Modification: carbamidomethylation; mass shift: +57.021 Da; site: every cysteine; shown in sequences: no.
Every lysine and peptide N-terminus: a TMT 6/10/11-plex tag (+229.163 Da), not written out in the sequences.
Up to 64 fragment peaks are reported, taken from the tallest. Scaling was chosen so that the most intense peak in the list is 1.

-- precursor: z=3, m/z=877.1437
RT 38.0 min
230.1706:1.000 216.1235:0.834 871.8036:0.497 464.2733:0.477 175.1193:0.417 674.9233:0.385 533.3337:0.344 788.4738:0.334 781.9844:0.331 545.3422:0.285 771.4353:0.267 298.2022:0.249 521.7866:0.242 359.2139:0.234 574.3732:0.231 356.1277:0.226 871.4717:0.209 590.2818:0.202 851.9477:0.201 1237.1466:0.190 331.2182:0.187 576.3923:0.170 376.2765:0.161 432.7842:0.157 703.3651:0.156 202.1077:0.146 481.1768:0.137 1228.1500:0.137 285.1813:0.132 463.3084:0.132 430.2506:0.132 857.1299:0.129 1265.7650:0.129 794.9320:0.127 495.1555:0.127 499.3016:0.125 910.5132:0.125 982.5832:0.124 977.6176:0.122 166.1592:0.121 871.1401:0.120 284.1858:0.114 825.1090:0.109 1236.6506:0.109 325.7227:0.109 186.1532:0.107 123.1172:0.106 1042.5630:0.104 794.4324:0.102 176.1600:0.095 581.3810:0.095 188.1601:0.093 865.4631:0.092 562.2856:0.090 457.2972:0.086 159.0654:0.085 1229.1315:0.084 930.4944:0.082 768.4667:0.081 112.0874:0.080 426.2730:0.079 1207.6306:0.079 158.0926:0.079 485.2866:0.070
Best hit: EACIINANKDDRPEGLSLR, high
PTMs: only the fixed ones
Monoisotopic mass: 2628.4059 Da
Explained intensity: 46%
Protein: Afamin (Afm, O89020)
Stretches of unproven order: I5-N6, A7-D10, P13-E14, G15-L18
Peaks accounted for:
112.0874 imm R-NH3
158.0926 y1-NH3
175.1193 y1
230.1706 cleaved tag
331.2182 a1
359.2139 b1
430.2506 b2
464.2733 y8^2
521.7866 y9^2
545.3422 y5
562.2856 a3
590.2818 b3
703.3651 b4
771.4353 y7
794.4324 b10^2
794.9320 b10^2 iso1
851.9477 b11^2
871.1401 parent-H2O^3
871.4717 parent-NH3^3
871.8036 parent-NH3^3 iso1
910.5132 y8-NH3
930.4944 b6
1042.5630 y9
1228.1500 b18^2

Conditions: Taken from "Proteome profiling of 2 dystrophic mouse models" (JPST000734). The sample was taken from Mus musculus. The sample: strain: C57BL/6 background; material: tibialis anterior muscle; health: mixed: healthy and Duchenne muscular dystrophy models; time: 16 weeks of age; multiplexed genotypes: wild type, mdx, mdx52 (3 mice each); fraction: IEF fraction 64. The proteins underwent trypsin digestion. The instrument was Q Exactive, and the fragmentation method was HCD.